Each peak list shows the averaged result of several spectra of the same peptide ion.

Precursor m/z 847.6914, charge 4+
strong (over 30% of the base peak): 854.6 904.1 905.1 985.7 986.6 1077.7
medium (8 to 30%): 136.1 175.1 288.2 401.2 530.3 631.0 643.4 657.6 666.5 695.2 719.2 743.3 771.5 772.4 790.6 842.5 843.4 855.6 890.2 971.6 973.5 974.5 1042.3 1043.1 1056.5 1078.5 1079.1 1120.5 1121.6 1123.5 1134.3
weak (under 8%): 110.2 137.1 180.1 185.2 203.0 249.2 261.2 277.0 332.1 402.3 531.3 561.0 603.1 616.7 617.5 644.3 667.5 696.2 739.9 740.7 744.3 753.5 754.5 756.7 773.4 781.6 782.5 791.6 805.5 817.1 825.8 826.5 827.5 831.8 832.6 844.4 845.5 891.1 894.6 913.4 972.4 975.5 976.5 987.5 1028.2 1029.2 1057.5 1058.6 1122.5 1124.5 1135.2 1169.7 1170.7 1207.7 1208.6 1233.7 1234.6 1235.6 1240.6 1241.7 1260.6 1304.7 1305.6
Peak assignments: y1 +R (175.1) | y2 +L (288.2) | y3 +I (401.2) | y4 +E (530.3) | y5 +I (643.4) | y6 +Q(+0.98) (772.4) | y8 +MA (974.5) | y9 +M(+15.99) (1121.6) | y10 +L (1234.6) | y11 +A (1305.6) | y18^2 (1029.2) | b7 (743.3) | b9 +LG (913.4) | b11 +PL (1123.5) | b12 +H (1260.6) | b12^2 (631.0) | b13^2 +A (666.5) | b15^2 +FT (790.6) | b17^2 +AG (854.6) | b18^2 +V (904.1) | b19^2 +Y (985.7) | b20^2 +I (1042.3) | b20^3 (695.2) | b21^2 +A (1077.7) | b22^2 +L (1134.3) | b23^2 +M(+15.99) (1207.7) | y6-H2O (754.5) | b19^3 or b13-H2O^2 (657.6) | Imm-Y (136.1) | y3 isotope (402.3) | y4 isotope (531.3) | y5 isotope (644.3) | b7 isotope (744.3) | y6 isotope (773.4) | y8 isotope (975.5) | y9 isotope (1122.5) | b11 isotope (1124.5) | y10 isotope (1235.6)
Proposed sequence: STRPEGDLGPLHAFTAGVYIALM(+15.99)MAQ(+0.98)IEILR
How sure: good
PTMs: oxidation on M23 and deamidation on Q26
Formula: C151H243N39O45S2
Backbone bonds with an ion: 19 of 30
Stretches of unproven order: S1-D7, L8-G9, P10-L11, F14-T15, A16-G17, M24-A25

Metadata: Species of origin: Zea mays. Fragmentation type: HCD. MS2 resolution: low (0.5 m/z tolerance).